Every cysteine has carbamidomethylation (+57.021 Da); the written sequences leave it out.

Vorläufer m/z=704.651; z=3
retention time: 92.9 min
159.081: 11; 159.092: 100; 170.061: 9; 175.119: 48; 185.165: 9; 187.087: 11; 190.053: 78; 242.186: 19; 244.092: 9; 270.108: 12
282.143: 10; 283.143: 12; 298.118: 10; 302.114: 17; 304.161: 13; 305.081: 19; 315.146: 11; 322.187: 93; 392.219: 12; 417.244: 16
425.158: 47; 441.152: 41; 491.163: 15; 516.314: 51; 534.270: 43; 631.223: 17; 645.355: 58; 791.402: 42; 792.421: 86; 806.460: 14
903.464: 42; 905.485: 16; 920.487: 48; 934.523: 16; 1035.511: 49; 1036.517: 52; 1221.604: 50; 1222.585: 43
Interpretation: [Acetyl]-M[Oxidation]DWGTELWDQFEVLER, almost certain, 99%
Mods: acetylation on the N-terminus and oxidation on M1 | Formula: C95H134N22O31S | Calculated mass: 2110.9306 Da | Bonds covered: 12 of 15 | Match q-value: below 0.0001 | From protein: Cdc42-interacting protein 4 (TRIP10, Q15642) | Residues: 1-16 | Protein's organism: Homo sapiens | Precursor neutral mass: 2110.931 Da | Order not fixed by the main ion series: G4-L7
Peak identities: 175.119 y1 | 304.161 y2 | 417.244 y3 | 516.314 y4 | 645.355 y5 | 792.421 y6 | 920.487 y7 | 1035.511 y8 | 1221.604 y9 | 190.053 b1 | 305.081 b2 | 491.163 b3 | 903.464 y7-NH3 | 631.223 b5-H2O | 244.092 int(DQ) | 302.114 int(DW) | 159.092 imm. W | 1036.517 y8 iso1

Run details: Organism: Homo sapiens. Sample conditions: strain: HEK293T; material: cells; treatment: paclitaxel (mitotic arrest); time: mitosis; medium: DMEM with 10% fetal bovine serum; extract: anti-FLAG immunoprecipitation, in-gel digest. Proteins were digested with trypsin. The instrument was Q Exactive HF, and the fragmentation method was HCD.